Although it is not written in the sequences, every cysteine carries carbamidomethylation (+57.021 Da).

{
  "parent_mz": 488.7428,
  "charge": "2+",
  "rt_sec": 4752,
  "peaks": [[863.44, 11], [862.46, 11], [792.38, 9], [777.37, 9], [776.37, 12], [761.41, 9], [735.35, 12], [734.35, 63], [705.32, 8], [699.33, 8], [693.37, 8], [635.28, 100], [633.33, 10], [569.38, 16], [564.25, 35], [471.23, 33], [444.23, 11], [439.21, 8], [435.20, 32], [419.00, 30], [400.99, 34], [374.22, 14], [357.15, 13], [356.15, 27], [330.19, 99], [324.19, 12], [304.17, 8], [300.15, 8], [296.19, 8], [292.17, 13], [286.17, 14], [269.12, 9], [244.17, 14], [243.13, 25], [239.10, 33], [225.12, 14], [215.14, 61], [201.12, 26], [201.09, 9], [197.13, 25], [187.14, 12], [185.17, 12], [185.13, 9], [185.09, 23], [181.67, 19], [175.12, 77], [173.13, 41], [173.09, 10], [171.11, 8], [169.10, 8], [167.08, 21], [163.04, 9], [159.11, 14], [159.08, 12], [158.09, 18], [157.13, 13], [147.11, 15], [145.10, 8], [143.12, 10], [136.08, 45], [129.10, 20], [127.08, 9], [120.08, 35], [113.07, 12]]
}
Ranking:
- ELVAEMER | 99%
Mods: none; Formula: C40H69N11O15S; Theoretical neutral mass: 975.4695 Da; Precursor mass error: +1.6 ppm; Intensity explained: 33%; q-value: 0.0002; Protein match: Possible transcriptional regulatory protein (Probably TetR-family) (Rv3160c, O53310); Taxon: Mycobacterium tuberculosis; Order not shown by the fragments: E1-L2, M6-E7
Matched peaks:
175.12 y1
435.20 y3
564.25 y4
635.28 y5
734.35 y6
243.13 b2
158.09 y1-NH3
225.12 b2-H2O
324.19 b3-H2O
215.14 a2
300.15 internal-VAE

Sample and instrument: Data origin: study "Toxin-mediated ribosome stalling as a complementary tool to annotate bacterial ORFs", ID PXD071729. The sample was prepared from Mycobacterium tuberculosis H37Rv. Protease used: trypsin. The peptides were measured on Orbitrap Eclipse.